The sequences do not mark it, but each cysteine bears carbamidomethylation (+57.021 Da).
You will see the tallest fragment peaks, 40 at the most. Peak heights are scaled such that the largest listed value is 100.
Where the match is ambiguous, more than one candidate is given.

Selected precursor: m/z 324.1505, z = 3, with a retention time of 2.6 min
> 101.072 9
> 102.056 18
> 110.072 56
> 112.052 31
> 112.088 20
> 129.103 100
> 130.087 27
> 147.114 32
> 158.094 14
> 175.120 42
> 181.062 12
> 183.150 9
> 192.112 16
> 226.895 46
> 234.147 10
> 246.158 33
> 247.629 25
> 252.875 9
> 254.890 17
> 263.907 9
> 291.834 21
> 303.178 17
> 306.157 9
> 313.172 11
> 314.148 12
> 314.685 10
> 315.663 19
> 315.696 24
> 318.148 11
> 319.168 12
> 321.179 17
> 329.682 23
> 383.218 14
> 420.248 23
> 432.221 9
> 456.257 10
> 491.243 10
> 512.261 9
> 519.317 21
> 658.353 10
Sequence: QNTDEHAR, almost certain
Molecular formula: C37H59N15O16 | Calculated monoisotopic mass: 969.4264 Da | Bond coverage: 5 of 7 | Protein match: Dolichyl-diphosphooligosaccharide--protein glycosyltransferase subunit STT3B (STT3B, Q8TCJ2) | Protein's organism: Homo sapiens | Neutral mass: 969.430 Da | Residues the ladder does not order: Q1-T3
Peak labels: 101.072: a1, 102.056: immonium E, 110.072: immonium H, 112.088: immonium R-17, 158.094: y1-17, 175.120: y1, 192.112: y3^2+, 246.158: y2, 247.629: y4-18^2+, 314.148: y5^2+, 318.148: p-18^3+, 383.218: y3, 512.261: y4

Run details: The sample is from Homo sapiens. Cleaved with trypsin. Spectra were acquired by HCD fragmentation.